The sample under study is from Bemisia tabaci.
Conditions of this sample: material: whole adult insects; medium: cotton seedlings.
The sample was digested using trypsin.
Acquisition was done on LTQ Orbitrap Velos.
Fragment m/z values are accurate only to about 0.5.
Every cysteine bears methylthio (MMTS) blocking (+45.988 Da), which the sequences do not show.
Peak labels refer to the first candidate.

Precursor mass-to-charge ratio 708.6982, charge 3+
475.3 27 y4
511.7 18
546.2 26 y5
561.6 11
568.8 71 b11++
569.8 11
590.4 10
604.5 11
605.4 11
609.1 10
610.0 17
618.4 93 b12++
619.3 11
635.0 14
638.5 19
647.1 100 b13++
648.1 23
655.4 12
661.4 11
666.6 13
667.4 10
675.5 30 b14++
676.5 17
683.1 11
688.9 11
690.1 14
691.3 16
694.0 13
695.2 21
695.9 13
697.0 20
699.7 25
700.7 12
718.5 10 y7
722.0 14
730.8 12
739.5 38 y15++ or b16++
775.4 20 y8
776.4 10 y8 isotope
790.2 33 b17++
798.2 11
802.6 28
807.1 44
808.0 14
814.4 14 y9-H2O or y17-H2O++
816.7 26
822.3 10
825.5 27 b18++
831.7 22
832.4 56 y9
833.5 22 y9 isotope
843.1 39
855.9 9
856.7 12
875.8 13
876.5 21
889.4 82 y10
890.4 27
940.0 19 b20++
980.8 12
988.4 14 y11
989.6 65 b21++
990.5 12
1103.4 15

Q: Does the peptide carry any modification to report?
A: No reportable modification.

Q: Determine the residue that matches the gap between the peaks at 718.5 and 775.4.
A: They sit 56.9 apart, and that matches glycine (G) (residue mass 57.0).

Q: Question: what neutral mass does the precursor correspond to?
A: 2123.073 Da. Working: subtract the proton mass 1.00728 from the m/z, then multiply by 3.

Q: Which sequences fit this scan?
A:
#1 LHGGNPANFLDVGGGATATQVK (confident)

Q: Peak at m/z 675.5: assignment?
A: Peak at m/z 675.5, assigned b14++: the first 14 residues (LHGGNPANFLDVGG), charge 2+.

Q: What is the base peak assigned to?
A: The signal at m/z 647.1 is annotated b13++: the first 13 residues (LHGGNPANFLDVG), charge 2+.